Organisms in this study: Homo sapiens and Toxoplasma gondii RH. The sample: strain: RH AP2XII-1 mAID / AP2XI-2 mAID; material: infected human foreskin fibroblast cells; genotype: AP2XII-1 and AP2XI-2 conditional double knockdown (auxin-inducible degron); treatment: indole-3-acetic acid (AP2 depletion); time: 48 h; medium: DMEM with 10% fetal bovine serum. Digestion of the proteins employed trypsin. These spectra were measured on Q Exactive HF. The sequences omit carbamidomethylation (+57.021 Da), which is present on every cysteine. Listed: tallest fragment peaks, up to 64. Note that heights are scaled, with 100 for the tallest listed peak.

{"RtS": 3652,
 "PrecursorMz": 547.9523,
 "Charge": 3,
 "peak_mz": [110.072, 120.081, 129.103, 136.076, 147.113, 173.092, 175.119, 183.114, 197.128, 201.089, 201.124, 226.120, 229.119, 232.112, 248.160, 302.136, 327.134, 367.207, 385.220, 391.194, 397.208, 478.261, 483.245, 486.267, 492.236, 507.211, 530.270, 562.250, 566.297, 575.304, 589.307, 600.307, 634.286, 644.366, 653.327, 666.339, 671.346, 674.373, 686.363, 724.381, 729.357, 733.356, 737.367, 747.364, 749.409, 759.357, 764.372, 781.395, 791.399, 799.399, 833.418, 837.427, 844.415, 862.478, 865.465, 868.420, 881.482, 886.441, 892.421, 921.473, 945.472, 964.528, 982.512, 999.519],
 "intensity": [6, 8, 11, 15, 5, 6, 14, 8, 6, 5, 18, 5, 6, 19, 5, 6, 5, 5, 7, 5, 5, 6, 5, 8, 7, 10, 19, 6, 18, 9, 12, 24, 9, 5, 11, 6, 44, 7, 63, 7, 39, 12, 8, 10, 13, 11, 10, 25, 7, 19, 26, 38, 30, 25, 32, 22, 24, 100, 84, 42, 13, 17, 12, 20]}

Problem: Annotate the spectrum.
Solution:
147.11: y1 +K
248.16: y2 +T
385.22: y3 +H
486.27: y4 +T
600.31: y5 +N
671.35: y6 +A
799.40: y7 +Q
886.44: y8 +S
999.52: y9 +L
229.12: b2 +EV
129.10: y1-H2O
367.21: y3-H2O
653.33: y6-H2O
781.40: y7-H2O
391.19: y7-H2O^2
868.42: y8-H2O
201.12: a2
302.14: int(TAE)
110.07: immonium H

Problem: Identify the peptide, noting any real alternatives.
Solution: EVLTAELSQANTHTK
Confidence in the match: very high

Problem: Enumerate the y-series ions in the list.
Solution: y1, y2, y3, y4, y5, y6, y7, y8 and y9.